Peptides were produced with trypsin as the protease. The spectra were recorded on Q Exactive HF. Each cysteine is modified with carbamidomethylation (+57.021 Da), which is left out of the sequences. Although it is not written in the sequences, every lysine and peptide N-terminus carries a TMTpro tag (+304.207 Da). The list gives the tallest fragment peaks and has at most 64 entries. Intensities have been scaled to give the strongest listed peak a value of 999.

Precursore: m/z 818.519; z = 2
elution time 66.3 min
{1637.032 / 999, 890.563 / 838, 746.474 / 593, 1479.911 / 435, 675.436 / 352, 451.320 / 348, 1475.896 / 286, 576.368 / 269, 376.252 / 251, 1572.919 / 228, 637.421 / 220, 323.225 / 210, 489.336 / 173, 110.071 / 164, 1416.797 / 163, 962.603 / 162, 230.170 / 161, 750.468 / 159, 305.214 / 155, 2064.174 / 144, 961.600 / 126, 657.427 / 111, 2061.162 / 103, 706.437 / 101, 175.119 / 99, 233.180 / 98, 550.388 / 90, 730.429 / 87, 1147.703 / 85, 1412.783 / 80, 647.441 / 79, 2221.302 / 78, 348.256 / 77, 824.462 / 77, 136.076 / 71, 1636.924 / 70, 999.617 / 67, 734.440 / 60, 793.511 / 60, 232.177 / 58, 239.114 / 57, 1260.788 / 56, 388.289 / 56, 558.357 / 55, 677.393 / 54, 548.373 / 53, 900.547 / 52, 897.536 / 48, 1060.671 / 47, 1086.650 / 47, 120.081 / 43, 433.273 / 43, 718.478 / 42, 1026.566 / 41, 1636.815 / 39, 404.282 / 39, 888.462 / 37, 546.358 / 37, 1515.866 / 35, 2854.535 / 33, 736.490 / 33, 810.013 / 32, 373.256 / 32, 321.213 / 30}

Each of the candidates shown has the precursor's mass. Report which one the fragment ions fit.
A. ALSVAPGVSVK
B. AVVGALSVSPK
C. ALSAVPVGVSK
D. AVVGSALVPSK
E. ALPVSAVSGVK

Result: A, ALSVAPGVSVK.

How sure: 99%
Fragment assignments:
  305.214 intact tag
  348.256 a1
  376.252 b1
  451.320 y1
  489.336 b2
  548.373 a3
  550.388 y2
  558.357 b3-H2O
  576.368 b3
  637.421 y3
  647.441 a4
  657.427 b4-H2O
  675.436 b4
  718.478 y4-H2O
  736.490 y4
  746.474 b5
  793.511 y5
  890.563 y6
  900.547 b7
  961.600 y7
  999.617 b8
  1060.671 y8
  1086.650 b9
  1147.703 y9
  1260.788 y10